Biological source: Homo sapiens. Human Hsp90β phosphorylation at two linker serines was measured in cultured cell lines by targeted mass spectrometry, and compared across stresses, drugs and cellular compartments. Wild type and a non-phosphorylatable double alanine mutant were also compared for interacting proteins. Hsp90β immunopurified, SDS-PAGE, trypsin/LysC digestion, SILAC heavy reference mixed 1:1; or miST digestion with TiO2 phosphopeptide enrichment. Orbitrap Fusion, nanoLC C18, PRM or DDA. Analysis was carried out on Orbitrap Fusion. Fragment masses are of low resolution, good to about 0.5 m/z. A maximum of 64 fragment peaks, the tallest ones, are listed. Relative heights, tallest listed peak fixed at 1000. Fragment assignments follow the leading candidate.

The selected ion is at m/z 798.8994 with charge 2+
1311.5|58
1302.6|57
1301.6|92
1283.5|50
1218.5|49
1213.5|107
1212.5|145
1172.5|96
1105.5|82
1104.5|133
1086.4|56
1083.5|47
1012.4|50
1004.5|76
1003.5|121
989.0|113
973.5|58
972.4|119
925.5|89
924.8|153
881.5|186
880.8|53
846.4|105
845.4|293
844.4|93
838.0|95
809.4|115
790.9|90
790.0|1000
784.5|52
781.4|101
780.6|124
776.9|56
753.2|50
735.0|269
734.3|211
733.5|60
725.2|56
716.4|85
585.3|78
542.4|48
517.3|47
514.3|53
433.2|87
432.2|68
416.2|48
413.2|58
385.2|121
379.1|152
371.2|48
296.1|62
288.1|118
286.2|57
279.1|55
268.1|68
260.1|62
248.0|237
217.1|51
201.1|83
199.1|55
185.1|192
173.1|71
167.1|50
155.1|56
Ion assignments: 167.1 is y1-H2O | 185.1 is y1 | 279.1 is b2-NH3 | 286.2 is y2 | 296.1 is b2 | 385.2 is y3 | 514.3 is y4 | 585.3 is y5 | 716.4 is y6 | 734.3 is y12++ | 753.2 is b6 | 790.0 is precursor-H2O++ | 844.4 is y7 | 881.5 is b7 | 972.4 is y8 | 973.5 is y8 isotope | 1012.4 is b8 | 1083.5 is b9 | 1172.5 is y10 | 1212.5 is b10 | 1213.5 is b10 isotope | 1301.6 is y11 | 1302.6 is y11 isotope | 1311.5 is b11
Matches: {"ER(+10.01)ESLQQMAEVTR(+10.01)": "high, 99%"}
Matched intensity: 45%
Bonds covered: 11 of 12
Measured neutral mass: 1595.784 Da
Order not shown by the fragments: S4-L5